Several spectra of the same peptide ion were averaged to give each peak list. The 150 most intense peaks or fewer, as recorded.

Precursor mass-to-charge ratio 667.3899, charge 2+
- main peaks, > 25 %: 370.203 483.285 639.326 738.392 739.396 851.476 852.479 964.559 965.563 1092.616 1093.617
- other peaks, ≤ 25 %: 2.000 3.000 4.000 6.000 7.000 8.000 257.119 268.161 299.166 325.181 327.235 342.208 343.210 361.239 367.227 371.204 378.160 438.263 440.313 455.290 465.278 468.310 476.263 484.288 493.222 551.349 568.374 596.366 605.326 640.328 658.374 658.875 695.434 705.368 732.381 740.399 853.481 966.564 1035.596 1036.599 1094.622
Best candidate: GALGALLVYDITK (very strong)
Calculated mass: 1332.7653 Da | Stretches of unproven order: G1-L3, I11-K13
Marked peaks:
mz,ion
851.476,y7
738.392,y6
964.559,y8
1092.616,y10
639.326,y5
852.479,y7 M+1
965.563,y8 M+1
1093.617,y10 M+1
739.396,y6 M+1
370.203,b5
483.285,b6
1035.596,y9
342.208,a5
476.263,y4
640.328,y5 M+1
455.290,a6
853.481,y7 M+2
1036.599,y9 M+1
596.366,b7
299.166,b4
1094.622,y10 M+2
740.399,y6 M+2
966.564,y8 M+2
378.160,internal VYD
658.374,parent-H2O^2+
484.288,b6 M+1
568.374,a7
361.239,y3
695.434,b8
371.204,b5 M+1
658.875,parent-H2O^2+ M+1
343.210,a5 M+1
465.278,b6-H2O
493.222,internal YDIT

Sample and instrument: In terms of species, the sample is from Zea mays. Fragmentation by CID.